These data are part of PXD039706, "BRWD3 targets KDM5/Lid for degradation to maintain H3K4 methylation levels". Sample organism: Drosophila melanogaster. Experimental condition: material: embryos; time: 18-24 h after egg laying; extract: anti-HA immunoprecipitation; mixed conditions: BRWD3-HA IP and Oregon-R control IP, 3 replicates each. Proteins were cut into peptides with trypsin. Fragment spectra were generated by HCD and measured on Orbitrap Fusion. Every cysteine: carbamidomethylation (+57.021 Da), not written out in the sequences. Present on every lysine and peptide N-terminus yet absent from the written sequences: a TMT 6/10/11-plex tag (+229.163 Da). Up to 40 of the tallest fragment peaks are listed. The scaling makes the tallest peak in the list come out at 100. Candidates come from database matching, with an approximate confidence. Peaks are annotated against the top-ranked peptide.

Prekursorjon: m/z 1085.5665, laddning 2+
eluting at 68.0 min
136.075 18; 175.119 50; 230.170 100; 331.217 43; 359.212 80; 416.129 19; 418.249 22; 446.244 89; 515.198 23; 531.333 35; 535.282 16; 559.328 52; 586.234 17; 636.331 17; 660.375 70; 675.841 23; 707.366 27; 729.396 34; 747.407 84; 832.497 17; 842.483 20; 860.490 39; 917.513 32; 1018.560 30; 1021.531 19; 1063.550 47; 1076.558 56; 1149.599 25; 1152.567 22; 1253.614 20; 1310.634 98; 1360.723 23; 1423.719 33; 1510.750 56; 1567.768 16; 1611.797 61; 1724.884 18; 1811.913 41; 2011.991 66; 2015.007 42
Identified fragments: y1 (175.119), y5 (535.282), y6 (636.331), y7 (707.366), y10 (1021.531), y11 (1152.567), y12 (1253.614), y13 (1310.634), y14 (1423.719), y15 (1510.750), y16 (1611.797), y17 (1724.884), y18 (1811.913), b1 (359.212), b2 (446.244), b3 (559.328), b4 (660.375), b5 (747.407), b6 (860.490), b7 (917.513), b8 (1018.560), b9 (1149.599), b5-H2O (729.396), b6-H2O (842.483), a1 (331.217), a2 (418.249), a3 (531.333), a6 (832.497), p-H2O 2+ (1076.558), whole tag (230.170)
Proposed sequence: ESLTSIGTMNSIATTATSR (99%)
Modified residues: only the fixed ones | Intensity explained: 82% | Observed mass: 2169.118 Da | Order not shown by the fragments: N10-I12, T15-S18